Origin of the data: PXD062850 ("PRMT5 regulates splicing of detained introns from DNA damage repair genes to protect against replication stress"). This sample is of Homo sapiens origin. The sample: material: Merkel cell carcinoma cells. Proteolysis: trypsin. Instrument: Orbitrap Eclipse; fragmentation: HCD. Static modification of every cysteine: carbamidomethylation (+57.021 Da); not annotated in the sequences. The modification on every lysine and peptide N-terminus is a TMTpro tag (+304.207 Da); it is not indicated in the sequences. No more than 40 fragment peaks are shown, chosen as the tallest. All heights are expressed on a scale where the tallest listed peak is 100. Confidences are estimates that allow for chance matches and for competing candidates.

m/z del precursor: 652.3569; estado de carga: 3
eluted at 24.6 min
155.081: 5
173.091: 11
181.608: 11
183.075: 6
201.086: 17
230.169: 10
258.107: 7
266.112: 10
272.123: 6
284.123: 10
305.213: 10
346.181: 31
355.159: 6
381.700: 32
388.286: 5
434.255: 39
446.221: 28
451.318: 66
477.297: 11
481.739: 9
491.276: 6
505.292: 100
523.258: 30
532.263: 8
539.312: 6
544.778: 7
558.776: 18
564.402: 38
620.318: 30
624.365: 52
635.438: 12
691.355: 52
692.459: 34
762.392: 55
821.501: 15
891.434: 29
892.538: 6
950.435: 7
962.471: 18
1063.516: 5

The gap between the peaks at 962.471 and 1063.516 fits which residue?
The peaks are 101.045 apart, matching threonine (T) with residue mass 101.048.

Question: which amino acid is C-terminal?
Lysine, K.

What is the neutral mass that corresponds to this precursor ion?
In daltons, 1954.049, from (m/z − 1.00728) × 3.

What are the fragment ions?
y1 451.318
b5 762.392
b4 691.355
y2 564.402
y4 692.459
b3 620.318
b6 891.434
b7 962.471
internal AE 201.086
y5 821.501
y3 635.438
internal AT 173.091
intact tag 305.213
internal AEG 258.107
y6 892.538
internal AE-H2O 183.075
b2 491.276
internal AEA 272.123
b8 1063.516
internal AT-H2O 155.081

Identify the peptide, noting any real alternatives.
* DAEAAEATAEGALK (confidence 99%)

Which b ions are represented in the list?
b2, b3, b4, b5, b6, b7 and b8.

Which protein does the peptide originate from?
Nuclear receptor corepressor 2 (NCOR2, Q9Y618), residues 879 to 892.

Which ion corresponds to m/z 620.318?
The ion b3 accounts for m/z 620.318: the first 3 residues (DAE), charge 1+.

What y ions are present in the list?
y1, y2, y3, y4, y5 and y6.